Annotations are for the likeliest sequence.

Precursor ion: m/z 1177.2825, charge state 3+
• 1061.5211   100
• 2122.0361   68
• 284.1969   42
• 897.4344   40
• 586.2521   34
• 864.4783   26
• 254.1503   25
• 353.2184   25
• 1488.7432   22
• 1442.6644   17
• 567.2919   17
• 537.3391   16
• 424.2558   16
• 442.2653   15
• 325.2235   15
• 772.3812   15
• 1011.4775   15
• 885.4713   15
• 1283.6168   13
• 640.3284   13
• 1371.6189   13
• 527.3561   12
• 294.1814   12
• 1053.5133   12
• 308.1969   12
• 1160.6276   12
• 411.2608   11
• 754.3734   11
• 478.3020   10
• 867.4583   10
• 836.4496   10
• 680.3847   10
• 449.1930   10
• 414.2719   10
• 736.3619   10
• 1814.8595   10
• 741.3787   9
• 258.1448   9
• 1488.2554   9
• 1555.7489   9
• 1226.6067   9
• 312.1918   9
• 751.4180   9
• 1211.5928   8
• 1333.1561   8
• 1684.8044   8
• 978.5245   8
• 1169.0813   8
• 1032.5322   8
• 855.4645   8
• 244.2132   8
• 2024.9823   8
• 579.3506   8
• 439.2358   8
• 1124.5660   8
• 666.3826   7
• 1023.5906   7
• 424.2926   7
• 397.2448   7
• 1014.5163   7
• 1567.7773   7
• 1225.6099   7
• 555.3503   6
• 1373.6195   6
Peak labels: 449.1930 y(3) +C(+57.02)NR | 586.2521 y(4) +H | 897.4344 y(7) +PTI | 1011.4775 y(8) +N | 1124.5660 y(9) +L | 1211.5928 y(10) +S | 1371.6189 y(11) +C(+57.02) | 1442.6644 y(12) +A | 1555.7489 y(13) +I | 1814.8595 y(15) +MQ | 2024.9823 y(17) +PI | 2122.0361 y(18) +P | 1061.5211 y(18)^2 | 1488.2554 y(26)^2 | 284.1969 b(3) +GLL | 555.3503 b(6) +LGT | 537.3391 b(6)-H2O | 527.3561 a(6) | 294.1814 internal PTL-H2O | 308.1969 internal IPP | 312.1918 internal PTL | 411.2608 internal PTLV | 439.2358 internal PPIM | 567.2919 internal PPIMQ | 640.3284 internal PTLVND | 680.3847 internal PPIMQI
Putative peptide: GLLLGTPTLVNDTIPPIMQIAC(+57.02)SLNPTIHC(+57.02)NR
Match confidence: highly likely
Lower-ranked matches: none close
Precursor error: +0.0 ppm
Intensity explained: 55%
Source protein: Type A flavoprotein, putative (EHI_096710, B1N2F9)
Protein's organism: Entamoeba histolytica
Neutral mass: 3528.826 Da
Order not shown by the fragments: G1-L3, L4-T6, P7-I14, P16-I17, M18-Q19, P26-I28, C30-R32

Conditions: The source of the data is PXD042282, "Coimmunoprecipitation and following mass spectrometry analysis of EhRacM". Derived from Entamoeba histolytica HM-1:IMSS. Experimental condition: strain: HM-1:IMSS; material: trophozoites; genotype: empty vector (pEhEx-HA mock); treatment: DSP crosslinking; medium: BIS medium; extract: anti-HA co-immunoprecipitation eluate. Digested with trypsin. MS instrument: Orbitrap Fusion Lumos.